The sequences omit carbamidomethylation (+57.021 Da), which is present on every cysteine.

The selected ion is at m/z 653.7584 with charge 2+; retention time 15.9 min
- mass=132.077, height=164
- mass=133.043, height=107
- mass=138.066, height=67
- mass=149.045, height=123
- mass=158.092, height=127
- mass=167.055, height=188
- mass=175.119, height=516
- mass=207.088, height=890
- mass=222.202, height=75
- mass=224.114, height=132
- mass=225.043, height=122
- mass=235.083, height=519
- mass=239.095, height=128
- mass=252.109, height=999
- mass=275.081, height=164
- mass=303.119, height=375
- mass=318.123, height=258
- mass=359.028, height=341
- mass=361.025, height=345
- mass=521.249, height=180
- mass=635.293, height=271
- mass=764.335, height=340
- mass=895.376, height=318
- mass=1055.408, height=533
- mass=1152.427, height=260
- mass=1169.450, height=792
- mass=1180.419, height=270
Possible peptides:
1. HNCMENSVCR | near certain, 99%
Mods: only the fixed ones
Theoretical neutral mass: 1305.5013 Da
Precursor mass error: +0.8 ppm
Share of listed intensity explained: 64%
Bonds covered: 7 of 9
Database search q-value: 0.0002
Protein match: Protein kinase C-binding protein NELL2 (NELL2, A0A3Q2I2D6)
Species: Equus caballus
Order taken from the database: S7-C9
Fragment ions: b2 252.109, y9 1169.450, y8 1055.408, b2-NH3 235.083, y1 175.119, y6 764.335, y7 895.376, y5 635.293, y9-NH3 1152.427, y2-NH3 318.123, y4 521.249, NC internal 275.081, a2 224.114, y1-NH3 158.092, imm. C(cam) 133.043

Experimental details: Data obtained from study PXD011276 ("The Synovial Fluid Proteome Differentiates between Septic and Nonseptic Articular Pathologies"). Sample: Equus caballus. Recorded for this sample: material: synovial fluid; health: osteoarthritis; extract: ProteoMiner low-abundance protein enrichment, on-bead tryptic digest. The proteins underwent trypsin digestion. MS/MS acquired on Q Exactive.